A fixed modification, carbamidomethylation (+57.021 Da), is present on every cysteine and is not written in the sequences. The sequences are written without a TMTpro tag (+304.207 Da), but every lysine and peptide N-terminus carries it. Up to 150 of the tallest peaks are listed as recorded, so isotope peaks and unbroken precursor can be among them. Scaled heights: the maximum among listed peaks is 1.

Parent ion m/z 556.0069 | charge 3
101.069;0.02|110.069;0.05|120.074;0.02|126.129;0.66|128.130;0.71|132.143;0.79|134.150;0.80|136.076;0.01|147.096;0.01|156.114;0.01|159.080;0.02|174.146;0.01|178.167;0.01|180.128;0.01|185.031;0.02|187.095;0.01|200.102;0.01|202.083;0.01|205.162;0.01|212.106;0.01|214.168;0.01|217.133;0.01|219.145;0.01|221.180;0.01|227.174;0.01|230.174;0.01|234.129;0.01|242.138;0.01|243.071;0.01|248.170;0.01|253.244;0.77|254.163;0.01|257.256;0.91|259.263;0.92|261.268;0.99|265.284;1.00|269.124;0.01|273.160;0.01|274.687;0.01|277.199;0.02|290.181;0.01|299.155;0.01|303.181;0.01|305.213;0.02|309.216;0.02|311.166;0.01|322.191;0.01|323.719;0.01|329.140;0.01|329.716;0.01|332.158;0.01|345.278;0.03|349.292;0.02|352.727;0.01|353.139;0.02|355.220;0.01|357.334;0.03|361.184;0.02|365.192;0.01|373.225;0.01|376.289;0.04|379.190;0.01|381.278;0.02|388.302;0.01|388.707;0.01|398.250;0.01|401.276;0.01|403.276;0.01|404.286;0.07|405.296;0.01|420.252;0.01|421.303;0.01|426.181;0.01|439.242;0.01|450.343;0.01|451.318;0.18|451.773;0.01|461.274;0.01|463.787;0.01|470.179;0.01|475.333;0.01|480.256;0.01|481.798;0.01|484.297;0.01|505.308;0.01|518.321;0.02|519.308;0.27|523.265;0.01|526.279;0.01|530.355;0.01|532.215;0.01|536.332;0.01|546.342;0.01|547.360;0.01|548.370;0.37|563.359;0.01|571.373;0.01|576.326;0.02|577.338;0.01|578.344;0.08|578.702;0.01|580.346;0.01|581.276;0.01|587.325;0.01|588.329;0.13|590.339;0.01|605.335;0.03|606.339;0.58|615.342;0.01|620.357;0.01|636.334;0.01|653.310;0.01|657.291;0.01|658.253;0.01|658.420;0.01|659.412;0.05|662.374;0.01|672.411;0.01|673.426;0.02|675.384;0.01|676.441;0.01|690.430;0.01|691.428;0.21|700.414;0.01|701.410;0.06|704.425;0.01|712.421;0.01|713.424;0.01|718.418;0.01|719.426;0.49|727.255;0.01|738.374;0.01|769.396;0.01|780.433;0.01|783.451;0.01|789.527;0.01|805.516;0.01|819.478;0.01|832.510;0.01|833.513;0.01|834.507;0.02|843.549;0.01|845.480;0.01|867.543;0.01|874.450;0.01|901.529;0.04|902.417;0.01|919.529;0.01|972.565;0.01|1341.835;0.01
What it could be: {"VDSLLSAQPK": "very high"}
Calculated mass: 1664.9958 Da | Precursor error: +1.8 ppm | Bonds covered: 9 of 9 | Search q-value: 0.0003 | Observed mass: 1664.999 Da | Order taken from the database: none
Matched peaks:
- reporter ion, 134.150
- reporter ion, 132.143
- reporter ion, 128.130
- reporter ion, 126.129
- b3, 606.339
- b4, 719.426
- y2, 548.370
- b2, 519.308
- a4, 691.428
- y1, 451.318
- b3-H2O, 588.329
- a3, 578.344
- b1, 404.286
- b4-H2O, 701.410
- y3-NH3, 659.412
- b6-H2O, 901.529
- a1, 376.289
- whole tag, 305.213
- y5, 834.507
- b5, 832.510
- y3, 676.441
- b6, 919.529
- y2^2+, 274.687
- b7-H2O, 972.565
- b5 M+1, 833.513
- y3-H2O, 658.420

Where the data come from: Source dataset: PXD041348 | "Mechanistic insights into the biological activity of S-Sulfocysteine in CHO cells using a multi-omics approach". Source species: Cricetulus griseus. Sample conditions: run type: fraction series; strain: CHO-K1 GS; material: cells; extract: tryptic peptides, high pH reversed-phase fraction; fraction: fraction 3. Digested with trypsin. Data were collected on timsTOF Pro.